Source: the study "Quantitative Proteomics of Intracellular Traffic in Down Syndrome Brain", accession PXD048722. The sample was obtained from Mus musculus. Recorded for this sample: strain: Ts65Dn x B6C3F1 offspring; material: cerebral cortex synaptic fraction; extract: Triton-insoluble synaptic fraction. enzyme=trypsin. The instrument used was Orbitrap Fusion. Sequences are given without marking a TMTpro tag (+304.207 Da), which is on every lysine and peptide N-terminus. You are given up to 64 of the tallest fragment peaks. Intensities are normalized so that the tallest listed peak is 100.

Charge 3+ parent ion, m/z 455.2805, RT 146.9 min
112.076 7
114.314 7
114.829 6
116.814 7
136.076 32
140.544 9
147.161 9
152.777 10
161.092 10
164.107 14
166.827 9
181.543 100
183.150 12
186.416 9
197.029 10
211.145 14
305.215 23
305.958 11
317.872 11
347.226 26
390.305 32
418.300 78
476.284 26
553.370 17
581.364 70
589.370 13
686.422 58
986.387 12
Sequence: LYPPLSTIR, almost certain
PTMs: only the fixed ones
Formula: C58[13C]7H107N13[15N]2O16
Precursor mass error: +0.1 ppm
Explained intensity: 58%
Bond coverage: 5 of 8
From protein: NADP-dependent malic enzyme, mitochondrial (Me3, Q8BMF3)
Organism: Mus musculus
Neutral mass: 1362.820 Da
Fragment matches: 136.076 is Imm-Y | 183.150 is int PL-CO | 211.145 is int PL | 305.215 is intact tag | 390.305 is a1 | 418.300 is b1 | 476.284 is y4 | 553.370 is a2 | 581.364 is b2 | 589.370 is y5 | 686.422 is y6